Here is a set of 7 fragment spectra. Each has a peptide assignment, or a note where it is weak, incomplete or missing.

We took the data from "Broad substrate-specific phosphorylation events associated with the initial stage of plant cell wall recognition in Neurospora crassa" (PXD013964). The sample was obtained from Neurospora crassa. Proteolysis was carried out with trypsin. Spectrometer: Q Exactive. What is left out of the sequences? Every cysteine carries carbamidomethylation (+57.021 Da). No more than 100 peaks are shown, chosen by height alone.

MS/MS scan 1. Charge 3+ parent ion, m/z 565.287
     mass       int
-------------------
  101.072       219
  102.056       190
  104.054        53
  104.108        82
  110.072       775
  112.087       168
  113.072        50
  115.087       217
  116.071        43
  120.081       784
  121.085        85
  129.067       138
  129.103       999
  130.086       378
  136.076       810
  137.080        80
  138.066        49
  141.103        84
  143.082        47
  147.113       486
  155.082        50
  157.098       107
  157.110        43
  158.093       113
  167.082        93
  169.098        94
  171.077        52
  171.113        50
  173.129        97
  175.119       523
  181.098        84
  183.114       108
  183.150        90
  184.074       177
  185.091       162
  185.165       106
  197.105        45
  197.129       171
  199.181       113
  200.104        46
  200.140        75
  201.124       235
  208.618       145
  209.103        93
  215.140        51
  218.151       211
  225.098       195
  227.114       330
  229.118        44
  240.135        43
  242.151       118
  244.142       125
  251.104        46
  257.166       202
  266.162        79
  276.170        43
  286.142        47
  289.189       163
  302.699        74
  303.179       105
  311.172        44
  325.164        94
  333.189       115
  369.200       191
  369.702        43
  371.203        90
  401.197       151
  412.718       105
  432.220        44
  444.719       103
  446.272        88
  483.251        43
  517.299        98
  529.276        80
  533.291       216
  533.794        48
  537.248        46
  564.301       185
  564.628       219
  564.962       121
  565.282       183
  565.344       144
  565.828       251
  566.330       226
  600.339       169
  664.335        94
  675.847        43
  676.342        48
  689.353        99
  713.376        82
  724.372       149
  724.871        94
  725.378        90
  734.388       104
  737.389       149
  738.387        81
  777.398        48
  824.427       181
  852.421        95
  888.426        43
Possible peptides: no peptide assigned

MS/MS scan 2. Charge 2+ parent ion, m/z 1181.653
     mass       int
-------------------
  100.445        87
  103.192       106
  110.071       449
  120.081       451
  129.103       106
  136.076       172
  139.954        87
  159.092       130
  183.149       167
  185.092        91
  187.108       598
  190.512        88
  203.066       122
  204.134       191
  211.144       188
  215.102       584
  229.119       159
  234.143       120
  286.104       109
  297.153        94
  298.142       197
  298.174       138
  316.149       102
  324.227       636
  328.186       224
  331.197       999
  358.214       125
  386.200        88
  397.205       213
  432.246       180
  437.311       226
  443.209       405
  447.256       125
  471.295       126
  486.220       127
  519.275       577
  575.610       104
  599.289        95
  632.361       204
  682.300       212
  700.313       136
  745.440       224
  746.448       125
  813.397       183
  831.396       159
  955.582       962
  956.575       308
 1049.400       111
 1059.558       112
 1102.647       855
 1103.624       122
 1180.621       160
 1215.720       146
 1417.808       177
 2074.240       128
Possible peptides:
#1 DVIDSTSLLTTLFPILISTPSK isolated at M+1	0.99
Modified residues: none
Chemical formula: C108H181N23O35
Peak annotations: 234.14 -> y2 +SK, 331.20 -> y3 +P, 432.25 -> y4 +T, 519.28 -> y5 +S, 632.36 -> y6 +I, 745.44 -> y7 +L, 955.58 -> y9 +PI, 1102.65 -> y10 +F, 1215.72 -> y11 +L, 1417.81 -> y13 +TT, 215.10 -> b2 +DV, 328.19 -> b3 +I, 443.21 -> b4 +D, 831.40 -> b8, 129.10 -> y1-H2O, 700.31 -> b7-H2O, 813.40 -> b8-H2O, 187.11 -> a2, 183.15 -> int. PI-CO, 185.09 -> int. PS, 203.07 -> int. DS, 211.14 -> int. PI, 229.12 -> int. ID, 316.15 -> int. IDS, 324.23 -> int. PIL, 358.21 -> int. LFP, 437.31 -> int. PILI, 471.30 -> int. LFPI, 120.08 -> imm(F), 746.45 -> y7 M+1

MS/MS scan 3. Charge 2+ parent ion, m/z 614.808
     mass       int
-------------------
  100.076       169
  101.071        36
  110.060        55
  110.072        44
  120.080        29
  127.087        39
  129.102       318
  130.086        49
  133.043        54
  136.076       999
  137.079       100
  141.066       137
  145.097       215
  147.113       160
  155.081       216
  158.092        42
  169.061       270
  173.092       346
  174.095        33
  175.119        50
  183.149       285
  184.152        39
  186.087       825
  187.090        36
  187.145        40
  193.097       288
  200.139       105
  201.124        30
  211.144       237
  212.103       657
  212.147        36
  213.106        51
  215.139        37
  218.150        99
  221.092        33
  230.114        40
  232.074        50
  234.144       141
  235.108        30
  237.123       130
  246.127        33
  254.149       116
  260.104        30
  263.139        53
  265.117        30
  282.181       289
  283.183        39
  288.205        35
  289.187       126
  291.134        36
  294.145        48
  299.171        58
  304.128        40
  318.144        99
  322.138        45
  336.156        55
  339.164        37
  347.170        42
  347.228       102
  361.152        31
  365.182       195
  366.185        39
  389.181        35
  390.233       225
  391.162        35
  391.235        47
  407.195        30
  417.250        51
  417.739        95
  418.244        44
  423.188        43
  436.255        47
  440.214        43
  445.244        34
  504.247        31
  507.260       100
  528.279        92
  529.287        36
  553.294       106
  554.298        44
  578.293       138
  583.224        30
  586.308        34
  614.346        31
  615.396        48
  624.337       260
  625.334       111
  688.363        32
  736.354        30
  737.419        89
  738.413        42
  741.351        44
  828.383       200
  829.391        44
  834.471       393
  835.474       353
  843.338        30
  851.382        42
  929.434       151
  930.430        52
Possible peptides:
#1 ANLTSYACISK isolated at M+1	0.99
Modified residues: only the fixed ones
Chemical formula: C52H86N14O18S
Peak annotations: 147.11 -> y1 +K, 234.14 -> y2 +S, 347.23 -> y3 +I, 507.26 -> y4 +C, 578.29 -> y5 +A, 741.35 -> y6 +Y, 828.38 -> y7 +S, 929.43 -> y8 +T, 186.09 -> b2 +AN, 299.17 -> b3 +L, 129.10 -> y1-H2O, 130.09 -> y1-NH3, 169.06 -> b2-NH3, 158.09 -> a2, 304.13 -> int. SYA-H2O, 322.14 -> int. SYA, 361.15 -> int. CIS, 423.19 -> int. TSYA, 133.04 -> imm(C(cam)), 136.08 -> imm(Y), 137.08 -> imm(Y) M+1, 187.09 -> b2 M+1, 829.39 -> y7 M+1, 930.43 -> y8 M+1

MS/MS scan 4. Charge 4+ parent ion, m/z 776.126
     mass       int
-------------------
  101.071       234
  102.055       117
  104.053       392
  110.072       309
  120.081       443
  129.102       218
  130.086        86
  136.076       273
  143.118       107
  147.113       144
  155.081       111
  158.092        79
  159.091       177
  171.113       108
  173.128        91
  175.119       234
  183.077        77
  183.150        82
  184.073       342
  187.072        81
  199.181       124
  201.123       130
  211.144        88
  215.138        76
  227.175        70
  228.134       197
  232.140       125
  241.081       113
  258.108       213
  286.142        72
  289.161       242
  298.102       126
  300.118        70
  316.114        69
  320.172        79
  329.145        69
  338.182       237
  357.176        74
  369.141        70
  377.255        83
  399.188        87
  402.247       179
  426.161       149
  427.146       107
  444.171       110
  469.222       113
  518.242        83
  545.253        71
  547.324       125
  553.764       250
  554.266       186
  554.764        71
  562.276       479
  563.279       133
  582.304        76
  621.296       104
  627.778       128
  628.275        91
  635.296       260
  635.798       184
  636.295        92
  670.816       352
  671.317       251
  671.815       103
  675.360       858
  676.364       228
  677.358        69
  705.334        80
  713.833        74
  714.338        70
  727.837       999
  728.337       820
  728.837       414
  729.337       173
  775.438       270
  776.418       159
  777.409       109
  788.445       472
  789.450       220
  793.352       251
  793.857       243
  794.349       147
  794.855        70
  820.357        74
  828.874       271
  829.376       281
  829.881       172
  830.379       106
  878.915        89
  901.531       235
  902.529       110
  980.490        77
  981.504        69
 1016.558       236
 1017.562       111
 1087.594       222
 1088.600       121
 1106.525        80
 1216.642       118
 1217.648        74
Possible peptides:
#1 SLHMLGMHGAAYANMAVQEADLIICLGGR isolated at M+2	0.80
#2 SLHMLGMHGAAYANMAVQ[Deamidated]EADLIICLGGR isolated at M+1	0.20
A deamidated peptide is hard to tell from a heavier isotope of the unmodified one.
Peak annotations for the leading candidate: 175.12 -> y1 +R, 232.14 -> y2 +G, 289.16 -> y3 +G, 402.25 -> y4 +L, 562.28 -> y5 +C, 675.36 -> y6 +I, 788.45 -> y7 +I, 901.53 -> y8 +L, 1016.56 -> y9 +D, 1087.59 -> y10 +A, 1216.64 -> y11 +E, 201.12 -> b2 +SL, 338.18 -> b3 +H, 469.22 -> b4 +M, 582.30 -> b5 +L, 320.17 -> b6(2+) +G, 518.24 -> b10(2+), 1106.53 -> b11 +A, 553.76 -> b11(2+), 635.30 -> b12(2+) +Y, 670.82 -> b13(2+) +A, 727.84 -> b14(2+) +N, 793.35 -> b15(2+) +M, 828.87 -> b16(2+) +A, 158.09 -> y1-NH3, 545.25 -> y5-NH3, 820.36 -> b16-NH3(2+), 173.13 -> a2, 143.12 -> int. LG-CO, 171.11 -> int. LG, 187.07 -> int. AD, 199.18 -> int. LI-CO, 227.18 -> int. LI, 228.13 -> int. VQ, 258.11 -> int. QE, 298.10 -> int. EAD-H2O, 316.11 -> int. EAD, 329.15 -> int. QEA, 357.18 -> int. VQE, 444.17 -> int. QEAD, 101.07 -> imm(Q), 102.06 -> imm(E), 104.05 -> imm(M), 110.07 -> imm(H), 136.08 -> imm(Y), 554.27 -> b11(2+) M+1, 554.76 -> b11(2+) M+2, 563.28 -> y5 M+1, 635.80 -> b12(2+) M+1, 636.30 -> b12(2+) M+2, 671.32 -> b13(2+) M+1, 671.82 -> b13(2+) M+2, 676.36 -> y6 M+1, 728.34 -> b14(2+) M+1, 728.84 -> b14(2+) M+2, 729.34 -> b14(2+) M+3, 789.45 -> y7 M+1, 793.86 -> b15(2+) M+1, 829.38 -> b16(2+) M+1, 829.88 -> b16(2+) M+2, 830.38 -> b16(2+) M+3, 902.53 -> y8 M+1, 1017.56 -> y9 M+1, 1088.60 -> y10 M+1, 1217.65 -> y11 M+1

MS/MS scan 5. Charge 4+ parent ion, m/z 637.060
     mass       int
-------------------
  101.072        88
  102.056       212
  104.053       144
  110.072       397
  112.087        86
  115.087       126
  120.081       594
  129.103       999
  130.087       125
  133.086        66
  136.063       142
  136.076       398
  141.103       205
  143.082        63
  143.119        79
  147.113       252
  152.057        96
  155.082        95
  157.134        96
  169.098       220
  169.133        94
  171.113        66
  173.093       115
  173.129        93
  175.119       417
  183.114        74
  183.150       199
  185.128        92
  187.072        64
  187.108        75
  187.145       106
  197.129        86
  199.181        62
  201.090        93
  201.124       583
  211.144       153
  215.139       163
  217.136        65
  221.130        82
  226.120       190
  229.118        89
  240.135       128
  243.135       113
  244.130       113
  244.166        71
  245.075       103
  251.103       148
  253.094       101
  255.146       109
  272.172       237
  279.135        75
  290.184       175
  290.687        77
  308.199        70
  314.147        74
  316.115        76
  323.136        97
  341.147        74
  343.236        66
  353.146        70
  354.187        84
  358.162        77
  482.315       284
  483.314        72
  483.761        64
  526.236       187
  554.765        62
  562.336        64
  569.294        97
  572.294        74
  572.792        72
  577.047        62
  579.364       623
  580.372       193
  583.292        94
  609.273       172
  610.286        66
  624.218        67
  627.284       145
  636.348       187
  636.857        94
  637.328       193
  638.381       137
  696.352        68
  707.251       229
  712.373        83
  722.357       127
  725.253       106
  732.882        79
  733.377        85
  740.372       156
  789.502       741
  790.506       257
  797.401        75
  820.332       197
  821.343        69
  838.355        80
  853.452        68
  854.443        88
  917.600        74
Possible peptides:
#1 RAGS[Phospho]GDTLLEDAMDDKPLPPIPR isolated at M+1	0.99
Modified residues: phosphorylation on S4
Chemical formula: C105H175N30O39PS
Peak annotations: 175.12 -> y1 +R, 272.17 -> y2 +P, 482.32 -> y4 +PI, 579.36 -> y5 +P, 290.18 -> y5(2+), 789.50 -> y7 +PL, 917.60 -> y8 +K, 732.88 -> y13(2+), 797.40 -> y14(2+) +E, 624.22 -> b6, 725.25 -> b7 +T, 838.36 -> b8 +L, 255.15 -> y2-NH3, 562.34 -> y5-NH3, 354.19 -> b4-H3PO4, 526.24 -> b6-H3PO4, 627.28 -> b7-H3PO4, 707.25 -> b7-H2O, 314.15 -> b7-H3PO4(2+), 740.37 -> b8-H3PO4, 820.33 -> b8-H2O, 853.45 -> b9-H3PO4, 308.20 -> int. PLP, 316.12 -> int. EDA, 358.16 -> int. LED, 102.06 -> imm(E), 104.05 -> imm(M), 112.09 -> imm(R-NH3), 290.69 -> y5(2+) M+1, 483.31 -> y4 M+1, 580.37 -> y5 M+1, 733.38 -> y13(2+) M+1, 790.51 -> y7 M+1

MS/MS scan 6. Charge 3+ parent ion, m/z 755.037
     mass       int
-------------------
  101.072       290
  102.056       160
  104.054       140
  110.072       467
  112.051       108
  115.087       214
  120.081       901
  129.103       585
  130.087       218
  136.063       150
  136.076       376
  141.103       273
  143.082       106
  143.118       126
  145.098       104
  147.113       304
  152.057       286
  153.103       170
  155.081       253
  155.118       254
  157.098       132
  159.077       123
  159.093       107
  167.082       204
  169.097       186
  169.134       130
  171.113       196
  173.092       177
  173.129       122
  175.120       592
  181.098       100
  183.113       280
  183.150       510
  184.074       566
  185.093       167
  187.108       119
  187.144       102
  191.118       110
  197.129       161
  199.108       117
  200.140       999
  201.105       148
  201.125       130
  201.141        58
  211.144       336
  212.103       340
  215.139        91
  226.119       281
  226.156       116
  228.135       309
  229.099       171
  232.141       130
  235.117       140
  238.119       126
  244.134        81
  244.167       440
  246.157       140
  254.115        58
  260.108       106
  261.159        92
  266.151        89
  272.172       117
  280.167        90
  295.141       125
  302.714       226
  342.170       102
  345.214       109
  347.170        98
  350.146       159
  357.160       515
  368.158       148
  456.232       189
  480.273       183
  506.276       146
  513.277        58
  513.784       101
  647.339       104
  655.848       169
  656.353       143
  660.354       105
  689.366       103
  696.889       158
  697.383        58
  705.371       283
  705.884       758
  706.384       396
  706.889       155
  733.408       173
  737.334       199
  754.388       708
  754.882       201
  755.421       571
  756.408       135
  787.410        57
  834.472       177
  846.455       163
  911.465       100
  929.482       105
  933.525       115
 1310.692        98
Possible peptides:
#1 NIPMQVST[Phospho]PPAGTNIFHAGTK isolated at M+2	0.50
#2 NIPMQVS[Phospho]TPPAGTNIFHAGTK isolated at M+2	0.30
Same sequence; the site is what is uncertain.
Peak annotations for the leading candidate: 147.11 -> y1 +K, 513.28 -> y5, 660.35 -> y6 +F, 1310.69 -> y13, 655.85 -> y13(2+), 228.14 -> b2 +NI, 456.23 -> b4 +PM, 129.10 -> y1-H2O, 130.09 -> y1-NH3, 647.34 -> y13-NH3(2+), 737.33 -> y14-H2O(2+), 200.14 -> a2, 226.12 -> int. PAG, 266.15 -> int. PPA, 357.16 -> int. PMQ, 101.07 -> imm(Q), 104.05 -> imm(M), 110.07 -> imm(H), 120.08 -> imm(F), 201.14 -> a2 M+1, 656.35 -> y13(2+) M+1

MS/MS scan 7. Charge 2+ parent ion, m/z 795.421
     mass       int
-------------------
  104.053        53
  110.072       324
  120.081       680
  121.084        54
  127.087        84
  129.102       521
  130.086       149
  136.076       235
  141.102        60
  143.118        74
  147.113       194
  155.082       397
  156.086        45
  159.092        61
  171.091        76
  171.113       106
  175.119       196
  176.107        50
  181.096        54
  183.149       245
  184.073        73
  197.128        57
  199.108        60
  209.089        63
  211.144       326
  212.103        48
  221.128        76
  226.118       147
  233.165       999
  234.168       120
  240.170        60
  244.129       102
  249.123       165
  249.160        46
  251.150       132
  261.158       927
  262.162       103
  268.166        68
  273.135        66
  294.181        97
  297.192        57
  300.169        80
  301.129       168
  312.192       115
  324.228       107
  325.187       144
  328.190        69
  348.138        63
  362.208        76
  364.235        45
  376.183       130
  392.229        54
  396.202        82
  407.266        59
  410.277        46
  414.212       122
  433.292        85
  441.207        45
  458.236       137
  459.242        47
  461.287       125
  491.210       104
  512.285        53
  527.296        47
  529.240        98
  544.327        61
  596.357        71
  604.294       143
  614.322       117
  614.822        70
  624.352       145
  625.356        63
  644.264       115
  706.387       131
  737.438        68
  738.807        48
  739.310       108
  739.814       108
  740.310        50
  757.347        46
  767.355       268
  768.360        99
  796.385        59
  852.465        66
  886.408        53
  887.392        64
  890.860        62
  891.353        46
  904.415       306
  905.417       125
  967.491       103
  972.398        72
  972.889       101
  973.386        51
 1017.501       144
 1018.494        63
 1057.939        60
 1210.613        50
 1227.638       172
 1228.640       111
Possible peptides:
#1 IFTPLLHYLDDNK isolated at M+1	0.99
Modified residues: none
Chemical formula: C75H113N17O21
Peak annotations: 147.11 -> y1 +K, 376.18 -> y3 +DN, 491.21 -> y4 +D, 604.29 -> y5 +L, 767.36 -> y6 +Y, 904.42 -> y7 +H, 1017.50 -> y8 +L, 1227.64 -> y10 +PL, 614.32 -> y10(2+), 261.16 -> b2 +IF, 362.21 -> b3 +T, 129.10 -> y1-H2O, 130.09 -> y1-NH3, 244.13 -> y2-NH3, 886.41 -> y7-H2O, 887.39 -> y7-NH3, 1210.61 -> y10-NH3, 233.17 -> a2, 171.11 -> int. TP-CO, 181.10 -> int. TP-H2O, 183.15 -> int. PL-CO, 199.11 -> int. TP, 211.14 -> int. PL, 221.13 -> int. FT-CO, 249.12 -> int. FT, 251.15 -> int. LH, 273.14 -> int. HY-CO, 294.18 -> int. TPL-H2O, 301.13 -> int. HY, 312.19 -> int. TPL, 324.23 -> int. PLL, 364.24 -> int. LLH, 414.21 -> int. LHY, 461.29 -> int. PLLH, 527.30 -> int. LLHY, 529.24 -> int. HYLD, 624.35 -> int. PLLHY, 737.44 -> int. PLLHYL, 110.07 -> imm(H), 120.08 -> imm(F), 136.08 -> imm(Y), 121.08 -> imm(F) M+1, 234.17 -> a2 M+1, 262.16 -> b2 M+1, 614.82 -> y10(2+) M+1, 625.36 -> int. PLLHY M+1, 768.36 -> y6 M+1, 905.42 -> y7 M+1, 1228.64 -> y10 M+1